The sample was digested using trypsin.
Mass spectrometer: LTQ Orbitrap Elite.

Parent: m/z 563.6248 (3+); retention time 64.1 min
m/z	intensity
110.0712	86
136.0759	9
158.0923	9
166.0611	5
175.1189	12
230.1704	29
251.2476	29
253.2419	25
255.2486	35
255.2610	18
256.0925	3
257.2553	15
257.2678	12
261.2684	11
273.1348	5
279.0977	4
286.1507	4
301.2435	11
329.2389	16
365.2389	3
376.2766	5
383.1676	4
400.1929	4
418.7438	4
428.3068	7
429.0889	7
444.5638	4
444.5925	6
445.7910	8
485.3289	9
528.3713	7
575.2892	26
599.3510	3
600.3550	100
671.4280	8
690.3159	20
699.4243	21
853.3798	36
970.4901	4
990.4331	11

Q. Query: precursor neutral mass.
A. Neutral mass: 1687.853 Da; formula: (m/z − 1.00728) × 3.

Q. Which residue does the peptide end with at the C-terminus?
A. Arginine, R.

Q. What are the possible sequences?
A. (+229.16)-VVGDVHYDSANQR
P(correct): 0.99

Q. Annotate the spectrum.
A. 110.0712 -> Imm-H | 136.0759 -> Imm-Y | 158.0923 -> y1-NH3 | 175.1189 -> y1 | 230.1704 -> whole tag | 279.0977 -> internal YD | 286.1507 -> y2-NH3 | 301.2435 -> a1 | 329.2389 -> b1 | 400.1929 -> y3-NH3 | 418.7438 -> b6++ | 428.3068 -> b2 | 485.3289 -> b3 | 575.2892 -> y5 | 600.3550 -> b4 | 671.4280 -> a5 | 690.3159 -> y6 | 699.4243 -> b5 | 853.3798 -> y7 | 990.4331 -> y8

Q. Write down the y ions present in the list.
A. y1, y5, y6, y7 and y8.

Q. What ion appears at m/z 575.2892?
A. m/z 575.2892: y5, the last 5 residues (SANQR), charge 1+.